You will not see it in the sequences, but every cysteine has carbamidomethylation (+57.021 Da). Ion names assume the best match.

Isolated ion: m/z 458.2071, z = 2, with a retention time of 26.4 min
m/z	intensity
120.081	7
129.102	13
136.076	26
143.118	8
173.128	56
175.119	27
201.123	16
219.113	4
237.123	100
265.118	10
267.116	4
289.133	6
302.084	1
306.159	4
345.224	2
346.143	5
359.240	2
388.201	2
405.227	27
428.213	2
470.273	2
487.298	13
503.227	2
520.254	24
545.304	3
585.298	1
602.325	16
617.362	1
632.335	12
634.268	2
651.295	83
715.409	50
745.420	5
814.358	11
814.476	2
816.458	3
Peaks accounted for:
136.076 immonium Y
175.119 y1+
237.123 a2+
265.118 b2+
289.133 y2-NH3+
306.159 y2+
346.143 int. MDV
388.201 y3-NH3+
405.227 y3+
503.227 y4-NH3+
520.254 y4+
634.268 y5-NH3+
651.295 y5+
814.358 y6+
Best match: TYMDVMR (99%)
Formula: C38H62N10O12S2 | Theoretical neutral mass: 914.3990 Da | Intensity explained: 60% | Cleavages seen: 6 of 6 | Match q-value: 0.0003 | Protein's organism: Homo sapiens | Precursor neutral mass: 914.400 Da | Residues the ladder does not order: none

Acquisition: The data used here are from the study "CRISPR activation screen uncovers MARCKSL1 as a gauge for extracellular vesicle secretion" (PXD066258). The sample material stems from Homo sapiens. The protease used was trypsin. Fragmented using HCD.